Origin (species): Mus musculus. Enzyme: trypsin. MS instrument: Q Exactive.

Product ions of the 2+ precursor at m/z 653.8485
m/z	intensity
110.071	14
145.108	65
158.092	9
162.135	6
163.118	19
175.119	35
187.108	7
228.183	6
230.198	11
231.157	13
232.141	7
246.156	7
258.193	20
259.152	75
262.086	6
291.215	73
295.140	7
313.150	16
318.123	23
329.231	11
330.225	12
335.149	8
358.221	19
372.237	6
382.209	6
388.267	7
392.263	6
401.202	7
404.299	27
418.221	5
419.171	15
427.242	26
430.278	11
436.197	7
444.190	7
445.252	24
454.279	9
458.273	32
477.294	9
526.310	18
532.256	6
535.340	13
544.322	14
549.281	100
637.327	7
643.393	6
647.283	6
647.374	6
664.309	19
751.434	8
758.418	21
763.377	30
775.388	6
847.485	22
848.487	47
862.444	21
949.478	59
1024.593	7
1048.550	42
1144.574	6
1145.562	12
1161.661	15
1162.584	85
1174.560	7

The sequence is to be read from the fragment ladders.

The neutral mass is 1305.682 Da for the 2+ precursor at m/z 653.8485.

Starting from water plus a proton (19.018), the y series reads from the C-terminus:
y1 175.119: +156.101 = R
y2 335.149: +160.030 = C(+57.02)
y3 436.197: +101.048 = T
y4 549.281: +113.084 = L/I
y5 664.309: +115.028 = D
y6 763.377: +99.068 = V
y7 862.444: +99.067 = V
y8 949.478: +87.034 = S
y9 1048.550: +99.072 = V
Delta (MH+ - last y): 258.14 = N with the terminal +144.10

Start at 1.007 (a proton) and follow the b series from the N-terminus:
b1 259.152: +258.145 = N with the terminal +144.10
b2 358.221: +99.069 = V
b3 445.252: +87.031 = S
b4 544.322: +99.070 = V
b5 643.393: +99.071 = V
b6 758.418: +115.025 = D

The spectrum matches [iTRAQ4plex]-NVSVVDLTC[Carbamidomethyl]R, whose calculated mass is 1305.683 Da. Note that the steps do not separate L from I.

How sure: 0.99
Peaks accounted for: y1 = 175.12; y2 = 335.15; y3 = 436.20; y4 = 549.28; y5 = 664.31; y6 = 763.38; y7 = 862.44; y8 = 949.48; y9 = 1048.55; b1 = 259.15; b2 = 358.22; b3 = 445.25; b4 = 544.32; b5 = 643.39; b6 = 758.42; y1-17 = 158.09; y2-17 = 318.12; y3-17 = 419.17; y4-17 = 532.26; y5-17 = 647.28; b3-18 = 427.24; b4-18 = 526.31; a1 = 231.16; a2 = 330.23; internal-VS = 187.11; internal-TC[Carbamidomethyl] = 262.09; internal-SVVD = 401.20; intact tag = 145.11